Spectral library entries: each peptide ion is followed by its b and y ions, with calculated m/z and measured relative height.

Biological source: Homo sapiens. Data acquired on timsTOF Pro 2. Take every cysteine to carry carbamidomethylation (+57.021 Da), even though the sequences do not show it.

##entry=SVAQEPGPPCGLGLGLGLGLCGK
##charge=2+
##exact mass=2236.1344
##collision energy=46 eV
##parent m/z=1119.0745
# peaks
- 386.203 (93) "b4+"
- 477.249 (100) "y4+"
- 515.246 (11) "b5+"
- 534.270 (42) "y5+"
- 612.299 (57) "b6+"
- 647.354 (34) "y6+"
- 669.320 (24) "b7+"
- 704.376 (43) "y7+"
- 766.373 (12) "b8+"
- 874.482 (25) "y9+"
- 1023.456 (13) "b10+"
- 1193.562 (27) "b12+"
- 1214.693 (11) "y13+"
- 1568.829 (26) "y16+"
$$$$

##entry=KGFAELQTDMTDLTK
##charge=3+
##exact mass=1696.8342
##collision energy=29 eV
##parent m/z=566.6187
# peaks
- 248.160 (54) "y2+"
- 361.245 (48) "y3+"
- 404.229 (77) "b4+"
- 438.235 (65) "b8++"
- 476.271 (21) "y4+"
- 495.748 (20) "b9++"
- 533.272 (64) "b5+"
- 561.268 (33) "b10++"
- 577.319 (46) "y5+"
- 646.356 (48) "b6+"
- 708.360 (100) "y6+"
- 774.414 (45) "b7+"
- 823.387 (33) "y7+"
- 924.434 (29) "y8+"
- 990.489 (8) "b9+"
- 1121.530 (9) "b10+"
$$$$

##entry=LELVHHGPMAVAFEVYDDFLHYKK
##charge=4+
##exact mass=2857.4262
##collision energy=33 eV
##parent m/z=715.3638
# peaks
- 475.758 (59) "y7++"
- 507.763 (36) "b9++"
- 543.282 (61) "b10++"
- 575.330 (49) "y4+"
- 592.816 (100) "b11++"
- 628.334 (32) "b12++"
- 688.414 (65) "y5+"
- 701.869 (16) "b13++"
- 728.859 (54) "y11++"
- 766.390 (74) "b14++"
- 786.426 (16) "b7+"
- 950.509 (46) "y7+"
- 1012.483 (29) "b18++"
- 1065.536 (41) "y8+"
- 1327.668 (52) "y10+"
$$$$

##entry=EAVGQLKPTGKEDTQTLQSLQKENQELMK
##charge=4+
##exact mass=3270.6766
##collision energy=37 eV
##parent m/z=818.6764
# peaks
- 300.155 (58) "b3+"
- 357.177 (27) "b4+"
- 391.237 (14) "y3+"
- 510.263 (77) "y8++"
- 574.292 (100) "y9++"
- 598.320 (41) "b6+"
- 619.841 (62) "b12++"
- 677.354 (28) "b13++"
- 726.414 (13) "b7+"
- 738.380 (30) "y12++"
- 762.381 (17) "y6+"
- 794.922 (23) "y13++"
- 842.431 (66) "b16++"
- 845.446 (13) "y14++"
- 891.424 (14) "y7+"
- 898.973 (24) "b17++"
- 924.515 (35) "b9+"
- 959.999 (47) "y16++"
- 963.002 (40) "b18++"
- 981.536 (57) "b10+"
- 1017.512 (44) "y17++"
- 1019.519 (47) "y8+"
- 1063.060 (12) "b20++"
- 1082.034 (14) "y18++"
- 1147.578 (51) "y9+"
- 1174.592 (63) "y20++"
- 1225.116 (28) "y21++"
- 1273.642 (40) "y22++"
- 1347.694 (12) "y11+"
- 1497.773 (27) "b27++"
$$$$

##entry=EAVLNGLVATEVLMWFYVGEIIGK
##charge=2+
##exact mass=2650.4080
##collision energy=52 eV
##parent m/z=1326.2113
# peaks
- 317.218 (57) "y3+"
- 413.239 (45) "b4+"
- 559.345 (45) "y5+"
- 616.366 (53) "y6+"
- 715.435 (68) "y7+"
- 878.498 (43) "y8+"
- 968.541 (55) "b10+"
- 1211.646 (100) "y10+"
- 1455.771 (47) "y12+"
$$$$

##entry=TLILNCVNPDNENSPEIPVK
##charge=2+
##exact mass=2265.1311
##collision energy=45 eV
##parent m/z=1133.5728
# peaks
- 328.223 (21) "b3+"
- 343.234 (100) "y3+"
- 456.318 (23) "y4+"
- 555.350 (46) "b5+"
- 682.413 (10) "y6+"
- 715.381 (68) "b6+"
- 769.445 (12) "y7+"
- 814.449 (23) "b7+"
- 883.488 (42) "y8+"
- 928.492 (24) "b8+"
- 1254.615 (10) "b11+"
- 1338.654 (23) "y12+"
- 1383.657 (78) "b12+"
- 1452.697 (13) "y13+"
- 1551.765 (10) "y14+"
- 1584.732 (12) "b14+"
$$$$

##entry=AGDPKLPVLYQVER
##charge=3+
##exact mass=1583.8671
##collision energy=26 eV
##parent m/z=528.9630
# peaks
- 340.192 (99) "b7++"
- 403.230 (37) "y3+"
- 469.241 (87) "b5+"
- 531.289 (31) "y4+"
- 582.325 (66) "b6+"
- 679.377 (100) "b7+"
- 694.352 (58) "y5+"
- 778.446 (99) "b8+"
- 807.436 (30) "y6+"
- 891.530 (18) "b9+"
- 1003.557 (17) "y8+"
$$$$

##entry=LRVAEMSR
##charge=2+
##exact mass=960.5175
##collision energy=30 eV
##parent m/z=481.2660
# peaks
- 262.151 (45) "y2+"
- 270.192 (20) "b2+"
- 393.191 (41) "y3+"
- 522.234 (35) "y4+"
- 569.341 (55) "b5+"
- 593.271 (42) "y5+"
- 692.340 (100) "y6+"
- 700.381 (45) "b6+"
$$$$

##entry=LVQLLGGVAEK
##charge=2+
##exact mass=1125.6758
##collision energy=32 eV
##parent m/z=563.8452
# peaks
- 276.155 (14) "y2+"
- 341.218 (53) "b3+"
- 347.193 (26) "y3+"
- 446.261 (12) "y4+"
- 454.302 (18) "b4+"
- 503.282 (18) "y5+"
- 560.304 (100) "y6+"
- 673.388 (88) "y7+"
- 786.472 (82) "y8+"
- 914.531 (35) "y9+"
- 1013.599 (19) "y10+"
$$$$

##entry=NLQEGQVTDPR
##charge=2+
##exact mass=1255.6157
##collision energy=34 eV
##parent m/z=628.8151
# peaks
- 272.172 (100) "y2+"
- 356.193 (32) "b3+"
- 485.235 (16) "b4+"
- 542.257 (44) "b5+"
- 587.315 (85) "y5+"
- 772.395 (66) "y7+"
- 901.437 (89) "y8+"
- 1029.496 (65) "y9+"
$$$$

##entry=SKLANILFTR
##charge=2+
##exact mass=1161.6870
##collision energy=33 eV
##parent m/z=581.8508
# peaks
- 400.255 (92) "b4+"
- 423.235 (14) "y3+"
- 514.298 (14) "b5+"
- 536.319 (62) "y4+"
- 627.382 (14) "b6+"
- 649.403 (61) "y5+"
- 763.446 (62) "y6+"
- 834.483 (100) "y7+"
- 947.567 (72) "y8+"
$$$$

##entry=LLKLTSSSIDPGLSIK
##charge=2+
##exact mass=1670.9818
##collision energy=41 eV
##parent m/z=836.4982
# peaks
- 347.229 (14) "y3+"
- 355.270 (14) "b3+"
- 460.313 (29) "y4+"
- 468.354 (96) "b4+"
- 569.402 (13) "b5+"
- 614.387 (100) "y6+"
- 656.434 (17) "b6+"
- 830.498 (36) "b8+"
- 842.498 (38) "y8+"
- 929.530 (30) "y9+"
- 1016.562 (32) "y10+"
- 1058.609 (43) "b10+"
- 1103.594 (32) "y11+"
- 1204.642 (59) "y12+"
- 1317.726 (14) "y13+"
- 1325.767 (29) "b13+"
$$$$